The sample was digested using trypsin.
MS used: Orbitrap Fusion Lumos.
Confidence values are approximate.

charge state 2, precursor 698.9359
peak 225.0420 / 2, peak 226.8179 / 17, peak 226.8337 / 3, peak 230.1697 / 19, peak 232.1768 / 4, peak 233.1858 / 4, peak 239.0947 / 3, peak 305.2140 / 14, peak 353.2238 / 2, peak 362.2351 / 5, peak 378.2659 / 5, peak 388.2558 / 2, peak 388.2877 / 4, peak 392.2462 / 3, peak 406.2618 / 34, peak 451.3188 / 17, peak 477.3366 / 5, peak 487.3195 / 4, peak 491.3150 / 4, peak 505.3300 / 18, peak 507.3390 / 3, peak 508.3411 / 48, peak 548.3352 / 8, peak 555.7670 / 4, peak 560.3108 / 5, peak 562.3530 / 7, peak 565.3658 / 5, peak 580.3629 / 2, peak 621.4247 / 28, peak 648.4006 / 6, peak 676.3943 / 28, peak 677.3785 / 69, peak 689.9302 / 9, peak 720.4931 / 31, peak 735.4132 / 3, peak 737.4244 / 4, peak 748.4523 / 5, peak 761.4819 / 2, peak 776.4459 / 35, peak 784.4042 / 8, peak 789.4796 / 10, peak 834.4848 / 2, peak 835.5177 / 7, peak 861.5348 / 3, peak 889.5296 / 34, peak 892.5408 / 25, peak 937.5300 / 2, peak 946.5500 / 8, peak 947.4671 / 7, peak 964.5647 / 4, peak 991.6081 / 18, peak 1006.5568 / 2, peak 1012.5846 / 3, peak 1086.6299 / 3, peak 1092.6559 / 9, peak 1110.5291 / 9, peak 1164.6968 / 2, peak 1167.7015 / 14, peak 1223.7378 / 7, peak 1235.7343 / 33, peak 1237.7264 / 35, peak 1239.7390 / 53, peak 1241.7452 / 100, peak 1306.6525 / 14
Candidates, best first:
1. [+304.2071]-TVGDVLGK[+304.2071] (99%)
Modified residues: a TMTpro tag on the N-terminus and a TMTpro tag on K8
Elemental formula: C50[13C]14H111N11[15N]4O18
Error: -0.7 ppm
Matched peaks:
m/z 451.3188: y1
m/z 508.3411: y2
m/z 621.4247: y3
m/z 720.4931: y4
m/z 835.5177: y5
m/z 892.5408: y6
m/z 991.6081: y7
m/z 406.2618: b1
m/z 505.3300: b2
m/z 562.3530: b3
m/z 677.3785: b4
m/z 776.4459: b5
m/z 889.5296: b6
m/z 946.5500: b7
m/z 491.3150: y2-17
m/z 487.3195: b2-18
m/z 378.2659: a1
m/z 477.3366: a2
m/z 748.4523: a5
m/z 861.5348: a6
m/z 689.9302: parent-18^2+
m/z 305.2140: intact tag